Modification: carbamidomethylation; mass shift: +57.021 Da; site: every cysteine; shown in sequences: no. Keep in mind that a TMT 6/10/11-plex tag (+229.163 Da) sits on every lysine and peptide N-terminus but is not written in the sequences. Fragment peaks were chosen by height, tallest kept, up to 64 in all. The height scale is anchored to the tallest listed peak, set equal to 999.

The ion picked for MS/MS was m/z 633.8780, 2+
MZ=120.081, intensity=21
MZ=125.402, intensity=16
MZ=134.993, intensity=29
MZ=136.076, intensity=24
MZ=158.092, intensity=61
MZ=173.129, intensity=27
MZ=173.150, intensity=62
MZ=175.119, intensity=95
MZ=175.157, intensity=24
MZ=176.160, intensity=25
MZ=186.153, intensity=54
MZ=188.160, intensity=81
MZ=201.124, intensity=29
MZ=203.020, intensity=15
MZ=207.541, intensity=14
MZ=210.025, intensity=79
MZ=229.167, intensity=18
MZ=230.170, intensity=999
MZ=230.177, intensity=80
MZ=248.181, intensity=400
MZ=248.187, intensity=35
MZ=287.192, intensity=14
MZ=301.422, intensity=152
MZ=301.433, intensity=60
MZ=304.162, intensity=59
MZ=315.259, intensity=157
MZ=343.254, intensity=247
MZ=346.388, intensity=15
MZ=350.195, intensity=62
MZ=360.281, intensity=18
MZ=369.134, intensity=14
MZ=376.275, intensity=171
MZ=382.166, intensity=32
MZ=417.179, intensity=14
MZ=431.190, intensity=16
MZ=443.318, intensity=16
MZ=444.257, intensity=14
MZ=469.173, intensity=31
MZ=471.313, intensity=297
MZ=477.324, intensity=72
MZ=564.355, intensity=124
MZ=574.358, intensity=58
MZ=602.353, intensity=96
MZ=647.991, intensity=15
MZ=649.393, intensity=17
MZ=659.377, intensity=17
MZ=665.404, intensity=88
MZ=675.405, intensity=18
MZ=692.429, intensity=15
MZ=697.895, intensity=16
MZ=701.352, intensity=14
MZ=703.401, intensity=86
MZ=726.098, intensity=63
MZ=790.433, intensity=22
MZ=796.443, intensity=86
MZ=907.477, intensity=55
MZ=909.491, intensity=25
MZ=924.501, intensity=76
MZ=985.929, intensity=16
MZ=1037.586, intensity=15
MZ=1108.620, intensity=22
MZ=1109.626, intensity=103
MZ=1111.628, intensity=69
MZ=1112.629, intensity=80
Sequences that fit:
#1 LQMTSTK (prob. 99%)
PTMs: only the fixed ones; Molecular formula: C49[13C]8H101N11[15N]2O16S; Theoretical neutral mass: 1265.7419 Da; Precursor error: -0.4 ppm; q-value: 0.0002; Species: Mus musculus; Measured neutral mass: 1265.741 Da; Order not shown by the fragments: none
Peak identities: 230.17 (tag ion), 471.31 (b(2)), 343.25 (b(1)), 376.28 (y(1)), 315.26 (a(1)), 564.36 (y(3)), 602.35 (b(3)), 665.40 (y(4)), 796.44 (y(5)), 703.40 (b(4)), 924.50 (y(6)), 477.32 (y(2)), 574.36 (a(3)), 907.48 (y(6)-NH3), 790.43 (b(5)), 675.41 (a(4)), 443.32 (a(2))

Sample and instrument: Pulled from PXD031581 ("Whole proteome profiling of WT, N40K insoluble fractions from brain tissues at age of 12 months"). Species sampled: Mus musculus. The sample: run type: fraction series; material: hippocampus; time: 12 months of age; extract: RIPA-insoluble fraction (8 M urea, 2% SDS); tmt mix: wild type and N40K transgenic; fraction: 25. Protease: trypsin. The peptide ions were fragmented by HCD; the mass spectrometer was Q Exactive HF.